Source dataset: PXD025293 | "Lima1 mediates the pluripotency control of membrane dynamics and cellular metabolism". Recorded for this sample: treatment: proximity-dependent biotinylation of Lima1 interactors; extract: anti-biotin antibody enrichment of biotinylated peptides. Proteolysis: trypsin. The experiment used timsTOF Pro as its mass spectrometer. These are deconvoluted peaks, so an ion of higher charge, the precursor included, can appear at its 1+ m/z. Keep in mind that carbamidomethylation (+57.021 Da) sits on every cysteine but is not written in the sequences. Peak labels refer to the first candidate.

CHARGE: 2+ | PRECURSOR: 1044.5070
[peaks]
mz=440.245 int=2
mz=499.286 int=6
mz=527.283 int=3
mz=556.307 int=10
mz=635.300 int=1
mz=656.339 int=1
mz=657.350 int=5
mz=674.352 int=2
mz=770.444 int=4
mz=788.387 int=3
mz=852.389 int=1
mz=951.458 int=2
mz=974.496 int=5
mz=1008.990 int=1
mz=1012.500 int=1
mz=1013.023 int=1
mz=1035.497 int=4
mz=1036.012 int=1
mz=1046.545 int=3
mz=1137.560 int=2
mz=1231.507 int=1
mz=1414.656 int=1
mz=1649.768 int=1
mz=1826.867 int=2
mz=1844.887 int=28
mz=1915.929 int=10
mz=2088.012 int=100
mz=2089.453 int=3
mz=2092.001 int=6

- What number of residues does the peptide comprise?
  Number of residues: 20.

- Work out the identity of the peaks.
  440.245 is b5 | 499.286 is y5 | 527.283 is b6 | 556.307 is y6 | 656.339 is b7-18 | 657.350 is y7 | 674.352 is b7 | 770.444 is y8 | 788.387 is b8 | 951.458 is b9 | 974.496 is y10 | 1008.990 is y19^2 | 1035.497 is precursor-18^2 | 1137.560 is y11 | 1414.656 is y13 | 1826.867 is y17-18 | 1844.887 is y17 | 1915.929 is y18 | 2088.012 is precursor

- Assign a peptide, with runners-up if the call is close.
  ATAPVSFNYYGM(+15.99)ITGPPASK (very high, 99%)